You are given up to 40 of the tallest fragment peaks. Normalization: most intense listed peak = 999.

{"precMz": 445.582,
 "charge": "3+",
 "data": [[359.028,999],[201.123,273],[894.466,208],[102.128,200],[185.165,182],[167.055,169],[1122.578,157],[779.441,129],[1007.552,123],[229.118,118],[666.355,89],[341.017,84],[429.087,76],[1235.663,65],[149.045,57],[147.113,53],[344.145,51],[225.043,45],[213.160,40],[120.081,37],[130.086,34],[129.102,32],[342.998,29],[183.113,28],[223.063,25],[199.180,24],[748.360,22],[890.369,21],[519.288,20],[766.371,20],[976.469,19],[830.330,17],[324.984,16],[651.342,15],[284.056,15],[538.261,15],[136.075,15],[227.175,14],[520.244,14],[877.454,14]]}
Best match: VLDLDLFRTDK
Posterior probability: 0.99
Calculated mass: 1333.7242 Da
Cleavages seen: 8 of 10
From protein: Serine--tRNA ligase, cytoplasmic (sars1, Q6DRC0)
Position in protein: 2-12
Stretches of unproven order: R8-D10
Fragment matches: y7 = 894.47; a2 = 185.17; y9 = 1122.58; y6 = 779.44; y8 = 1007.55; y5 = 666.36; y10 = 1235.66; y1 = 147.11; internal-DLD = 344.15; b2 = 213.16; imm. F = 120.08; y1-NH3 = 130.09; y1-H2O = 129.10; y4 = 519.29

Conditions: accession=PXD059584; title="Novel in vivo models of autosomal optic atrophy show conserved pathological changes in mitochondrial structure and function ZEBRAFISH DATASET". Species sampled: Danio rerio. The study tests how loss of Opa1, the gene behind autosomal optic atrophy, affects mitochondrial proteins in vivo, using zebrafish opa1 crispant larvae. Heads of opa1 crispant and buffer-injected control larvae at about 123 hours post fertilisation were compared by label-free proteomics. Sample conditions: material: larval heads. Proteins were cut into peptides with trypsin. The experiment used Q Exactive as its mass spectrometer. Note that fragments of known charge are reported as if singly charged.